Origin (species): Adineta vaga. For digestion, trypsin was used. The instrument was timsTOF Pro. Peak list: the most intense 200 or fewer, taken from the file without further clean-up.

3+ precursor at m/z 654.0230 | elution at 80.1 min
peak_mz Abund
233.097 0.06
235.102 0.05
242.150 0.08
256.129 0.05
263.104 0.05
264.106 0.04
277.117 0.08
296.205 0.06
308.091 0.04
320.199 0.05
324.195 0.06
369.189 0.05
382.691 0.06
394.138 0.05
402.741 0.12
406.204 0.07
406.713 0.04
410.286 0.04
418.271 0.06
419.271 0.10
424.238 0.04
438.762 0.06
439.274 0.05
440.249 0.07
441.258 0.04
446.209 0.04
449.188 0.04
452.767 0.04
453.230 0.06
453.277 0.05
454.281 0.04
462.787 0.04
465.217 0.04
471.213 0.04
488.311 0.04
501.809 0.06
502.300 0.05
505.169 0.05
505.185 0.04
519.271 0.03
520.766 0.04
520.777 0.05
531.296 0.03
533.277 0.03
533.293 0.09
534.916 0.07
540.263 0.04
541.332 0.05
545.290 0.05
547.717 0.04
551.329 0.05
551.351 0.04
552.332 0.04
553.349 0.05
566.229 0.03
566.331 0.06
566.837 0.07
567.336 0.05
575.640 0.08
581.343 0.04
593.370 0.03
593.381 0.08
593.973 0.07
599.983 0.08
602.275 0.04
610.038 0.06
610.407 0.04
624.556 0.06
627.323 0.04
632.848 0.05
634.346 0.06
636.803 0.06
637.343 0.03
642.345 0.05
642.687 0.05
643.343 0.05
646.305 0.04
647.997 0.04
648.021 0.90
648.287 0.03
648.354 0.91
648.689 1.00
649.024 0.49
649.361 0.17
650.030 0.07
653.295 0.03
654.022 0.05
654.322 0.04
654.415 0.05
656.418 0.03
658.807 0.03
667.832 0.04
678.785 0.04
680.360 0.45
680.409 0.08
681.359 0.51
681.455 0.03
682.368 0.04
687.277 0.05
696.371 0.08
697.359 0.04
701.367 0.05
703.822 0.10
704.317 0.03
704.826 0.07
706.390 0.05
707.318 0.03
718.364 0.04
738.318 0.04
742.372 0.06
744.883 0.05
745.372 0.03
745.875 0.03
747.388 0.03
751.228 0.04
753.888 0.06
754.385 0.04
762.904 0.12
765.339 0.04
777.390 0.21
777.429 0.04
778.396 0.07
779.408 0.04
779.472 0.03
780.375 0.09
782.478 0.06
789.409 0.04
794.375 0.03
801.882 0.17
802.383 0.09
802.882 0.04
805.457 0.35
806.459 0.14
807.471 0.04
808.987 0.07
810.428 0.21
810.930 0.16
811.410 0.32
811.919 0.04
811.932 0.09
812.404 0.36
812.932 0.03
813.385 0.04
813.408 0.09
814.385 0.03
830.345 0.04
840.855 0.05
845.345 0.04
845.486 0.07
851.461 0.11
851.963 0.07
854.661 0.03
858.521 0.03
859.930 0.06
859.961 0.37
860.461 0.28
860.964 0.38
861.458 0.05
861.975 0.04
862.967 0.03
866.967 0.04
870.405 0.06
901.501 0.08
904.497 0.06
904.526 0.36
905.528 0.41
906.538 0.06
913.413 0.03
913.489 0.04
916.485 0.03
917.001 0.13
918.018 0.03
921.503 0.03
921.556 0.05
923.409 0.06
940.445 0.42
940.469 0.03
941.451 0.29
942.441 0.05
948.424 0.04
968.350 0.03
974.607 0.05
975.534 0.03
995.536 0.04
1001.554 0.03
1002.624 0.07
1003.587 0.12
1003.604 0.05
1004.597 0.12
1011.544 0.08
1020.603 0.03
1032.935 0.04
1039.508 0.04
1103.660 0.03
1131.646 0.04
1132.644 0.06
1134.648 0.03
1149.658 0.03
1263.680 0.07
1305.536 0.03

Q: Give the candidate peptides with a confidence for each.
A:
1. QLVIRPDVVEMFDVTAK, 0.99

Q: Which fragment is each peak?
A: 242.150 b2, 263.104 int. FD, 324.195 b3-NH3, 369.189 int. RPD, 402.741 b7-H2O++, 406.204 y7++, 418.271 y4, 452.767 b8-NH3++, 501.809 b9-H2O++, 502.300 b9-NH3++, 533.293 y5, 540.263 int. PDVVE, 566.331 b10-H2O++, 566.837 b10-H2O++ isotope, 567.336 b10-H2O++ 2nd isotope, 593.381 b5-NH3, 610.407 b5, 648.021 prec-H2O+++, 648.354 prec-H2O+++ isotope, 648.689 prec-H2O+++ 2nd isotope, 649.024 prec-H2O+++ 3rd isotope, 654.022 prec+++, 680.360 y6, 744.883 y13-H2O++, 745.372 y13-NH3++, 745.875 y13-NH3++ isotope, 753.888 y13++, 754.385 y13++ isotope, 762.904 b13-H2O++, 794.375 y7-NH3, 805.457 b7-NH3, 806.459 b7-NH3 isotope, 810.428 y14++, 810.930 y14++ isotope, 811.410 y7, 851.461 y15-NH3++, 851.963 y15-NH3++ isotope, 859.961 y15++, 860.461 y15++ isotope, 860.964 y15++ 2nd isotope, 862.967 b15-H2O++, 904.526 b8-NH3, 905.528 b8-NH3 isotope, 906.538 b8-NH3 2nd isotope, 921.556 b8, 923.409 y8-NH3, 940.445 y8, 941.451 y8 isotope, 1002.624 b9-H2O, 1003.587 b9-NH3, 1004.597 b9-NH3 isotope, 1039.508 y9, 1131.646 b10-H2O, 1132.644 b10-NH3, 1149.658 b10, 1263.680 b11-NH3